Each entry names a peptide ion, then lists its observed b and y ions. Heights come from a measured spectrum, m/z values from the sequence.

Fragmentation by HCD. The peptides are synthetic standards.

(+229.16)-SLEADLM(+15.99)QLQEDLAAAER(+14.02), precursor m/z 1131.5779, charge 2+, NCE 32
189.135(55) <y1>,
317.202(35) <b1>,
318.177(5) <y2>,
389.214(12) <y3>,
430.286(31) <b2>,
460.251(16) <y4>,
531.289(11) <y5>,
559.329(66) <b3>,
630.366(30) <b4>,
644.373(80) <y6>,
745.393(100) <b5>,
759.400(17) <y7>,
858.477(34) <b6>,
888.442(11) <y8>,
1005.512(11) <b7>,
1016.501(18) <y9>,
1129.585(14) <y10>,
1133.571(10) <b8>,
1246.655(9) <b9>,
1257.643(10) <y11>,
1374.714(3) <b10>,
1404.679(4) <y12>,
1503.756(3) <b11>,
1517.763(9) <y13>,
1618.783(6) <b12>,
1632.790(4) <y14>,
1703.827(4) <y15>,
1802.904(1) <b14>,
1832.870(2) <y16>

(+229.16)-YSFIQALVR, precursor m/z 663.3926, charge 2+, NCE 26
175.119(100) <y1>,
274.187(6) <y2>,
387.271(6) <y3>,
393.234(54) <b1>,
458.309(6) <y4>,
480.266(19) <b2>,
586.367(9) <y5>,
627.334(17) <b3>,
699.451(10) <y6>,
846.520(17) <y7>,
868.477(18) <b5>,
933.552(63) <y8>,
939.514(42) <b6>,
1052.598(38) <b7>,
1151.666(59) <b8>

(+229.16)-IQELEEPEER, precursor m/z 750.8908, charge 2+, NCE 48
175.119(100) <y1>,
304.162(69) <y2>,
343.254(55) <b1>,
471.313(39) <b2>,
530.257(63) <y4>,
600.355(80) <b3>,
659.299(10) <y5>,
713.440(34) <b4>,
788.342(5) <y6>,
842.482(27) <b5>,
901.426(7) <y7>,
971.525(8) <b6>,
1030.469(4) <y8>